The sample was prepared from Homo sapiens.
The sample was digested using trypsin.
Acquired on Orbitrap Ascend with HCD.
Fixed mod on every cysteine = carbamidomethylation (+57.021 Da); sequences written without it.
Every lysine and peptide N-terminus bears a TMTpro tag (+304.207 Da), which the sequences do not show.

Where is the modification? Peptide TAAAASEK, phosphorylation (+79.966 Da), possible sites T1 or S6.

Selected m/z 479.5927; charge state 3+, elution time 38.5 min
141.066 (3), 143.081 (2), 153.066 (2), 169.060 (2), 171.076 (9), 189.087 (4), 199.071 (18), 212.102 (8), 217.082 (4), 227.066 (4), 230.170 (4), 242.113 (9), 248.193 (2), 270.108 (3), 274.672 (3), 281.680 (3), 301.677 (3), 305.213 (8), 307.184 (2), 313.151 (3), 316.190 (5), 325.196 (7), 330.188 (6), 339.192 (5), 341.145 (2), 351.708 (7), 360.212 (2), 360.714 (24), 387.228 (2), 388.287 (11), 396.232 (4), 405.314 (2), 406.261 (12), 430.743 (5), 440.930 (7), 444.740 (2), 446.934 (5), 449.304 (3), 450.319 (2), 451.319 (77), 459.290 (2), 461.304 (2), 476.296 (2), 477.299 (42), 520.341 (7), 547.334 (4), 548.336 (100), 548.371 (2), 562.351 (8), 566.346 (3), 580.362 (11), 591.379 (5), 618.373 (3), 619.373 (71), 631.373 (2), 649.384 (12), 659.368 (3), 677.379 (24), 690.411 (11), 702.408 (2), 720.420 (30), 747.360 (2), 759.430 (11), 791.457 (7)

Checked against b2 at 477.299, b3 at 548.336 and b4 at 619.373: S6 fits, no fit for T1. Modification site S6, peptide TAAAAS(+79.97)EK.

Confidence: very strong
What each peak is: 143.081 internal AA, 281.680 y2-H2O++, 305.213 intact tag, 325.196 y3-H3PO4++, 360.714 y4-H3PO4++, 396.232 y5-H3PO4++, 406.261 b1, 446.934 precursor-H3PO4+++, 449.304 a2, 451.319 y1, 459.290 b2-H2O, 477.299 b2, 520.341 a3, 548.336 b3, 562.351 y2-H2O, 580.362 y2, 591.379 a4, 619.373 b4, 649.384 y3-H3PO4, 690.411 b5, 720.420 y4-H3PO4, 747.360 y3, 759.430 b6-H3PO4, 791.457 y5-H3PO4